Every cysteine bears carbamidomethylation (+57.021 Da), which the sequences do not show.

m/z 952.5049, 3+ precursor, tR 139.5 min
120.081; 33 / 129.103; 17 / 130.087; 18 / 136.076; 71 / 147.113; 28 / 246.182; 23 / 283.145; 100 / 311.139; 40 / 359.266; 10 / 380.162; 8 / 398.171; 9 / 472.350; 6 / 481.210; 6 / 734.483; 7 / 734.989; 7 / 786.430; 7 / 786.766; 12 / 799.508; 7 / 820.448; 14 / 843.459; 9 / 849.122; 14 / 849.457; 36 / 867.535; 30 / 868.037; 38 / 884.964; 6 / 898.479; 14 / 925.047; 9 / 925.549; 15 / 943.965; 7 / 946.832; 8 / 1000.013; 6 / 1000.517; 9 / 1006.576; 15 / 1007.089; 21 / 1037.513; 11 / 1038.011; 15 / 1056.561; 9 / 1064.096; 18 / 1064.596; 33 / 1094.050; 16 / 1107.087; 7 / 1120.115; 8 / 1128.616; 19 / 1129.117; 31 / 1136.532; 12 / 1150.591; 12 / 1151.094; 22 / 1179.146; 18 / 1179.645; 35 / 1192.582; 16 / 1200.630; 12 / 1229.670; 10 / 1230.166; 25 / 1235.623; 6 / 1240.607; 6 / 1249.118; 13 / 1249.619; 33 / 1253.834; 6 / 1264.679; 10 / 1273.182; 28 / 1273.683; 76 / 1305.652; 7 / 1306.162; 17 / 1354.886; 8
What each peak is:
147.113: y1+
246.182: y2+
359.266: y3+
472.350: y4+
1253.834: y12+
1354.886: y13+
734.483: y14++
867.535: y16++
925.047: y17++
1006.576: y18++
1064.096: y19++
1128.616: y20++
1179.146: y21++
1229.670: y22++
1273.182: y23++
849.122: y23+++
311.139: b2+
398.171: b3+
1192.582: b21++
1249.118: b22++
1305.652: b23++
129.103: y1-H2O+
130.087: y1-NH3+
1264.679: y23-NH3++
380.162: b3-H2O+
481.210: b4-H2O+
1240.607: b22-NH3++
283.145: a2+
946.832: p-NH3+++
120.081: immonium F
136.076: immonium Y
734.989: y14++ iso1
849.457: y23+++ iso1
868.037: y16++ iso1
925.549: y17++ iso1
1064.596: y19++ iso1
1129.117: y20++ iso1
1179.645: y21++ iso1
1230.166: y22++ iso1
1249.619: b22++ iso1
1273.683: y23++ iso1
1306.162: b23++ iso1
ID: YFSTTEDYDHEITGLRVSVGLLLVK
Estimated probability: 0.99
Mods: none; Elemental formula: C130H203N31O41; Theoretical neutral mass: 2854.4753 Da; Mass error: +6.2 ppm; Intensity explained: 80%; Backbone bonds with an ion: 15 of 24; Protein's organism: Homo sapiens; Stretches of unproven order: Y1-F2, H10-E11, G14-L21

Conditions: Organism of origin: Homo sapiens. Conditions of this sample: material: stimulated saliva; extract: LysC and trypsin digest; method: nano-LC C18 reversed phase, Q Exactive HF, top12 DDA HCD. Proteins were cut into peptides with trypsin. Fragmentation type: HCD.